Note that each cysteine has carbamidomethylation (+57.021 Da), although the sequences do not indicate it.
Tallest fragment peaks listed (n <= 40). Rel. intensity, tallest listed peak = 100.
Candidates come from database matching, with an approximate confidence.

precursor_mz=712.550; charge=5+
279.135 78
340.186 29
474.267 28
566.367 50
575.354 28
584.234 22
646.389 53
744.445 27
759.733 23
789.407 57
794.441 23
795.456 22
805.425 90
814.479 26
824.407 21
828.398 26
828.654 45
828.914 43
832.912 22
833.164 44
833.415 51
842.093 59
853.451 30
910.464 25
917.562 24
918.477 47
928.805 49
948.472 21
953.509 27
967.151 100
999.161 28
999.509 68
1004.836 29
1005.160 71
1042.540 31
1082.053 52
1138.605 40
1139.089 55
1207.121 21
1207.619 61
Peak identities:
789.407,y12++
853.451,y13++
953.509,y15++
1082.053,y17++
1138.605,y18++
1207.121,y19++
928.805,y22+++
967.151,y23+++
1005.160,y24+++
1207.619,y19++ iso1
Best hit: MVSDINN(deam)GWQHLEQAEKGYEEWLLNEIRR (prob. 65%) or MVSDIN(deam)NGWQHLEQAEKGYEEWLLNEIRR (prob. 10%) or MVSDINNGWQHLEQAEKGYEEWLLNEIRR at M+1 (prob. 5%) or MVSDINNGWQ(deam)HLEQAEKGYEEWLLNEIRR (prob. 5%)
Precursor neutral mass: 3557.714 Da

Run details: Derived from Homo sapiens. The sample: material: colon mucosa biopsy (sigmoid); clinical group: ulcerative colitis (non-inflamed tissue); method: nanoLC C18, Q Exactive Plus, positive DDA, label-free. The digesting enzyme was trypsin. Precursor fragmentation: HCD.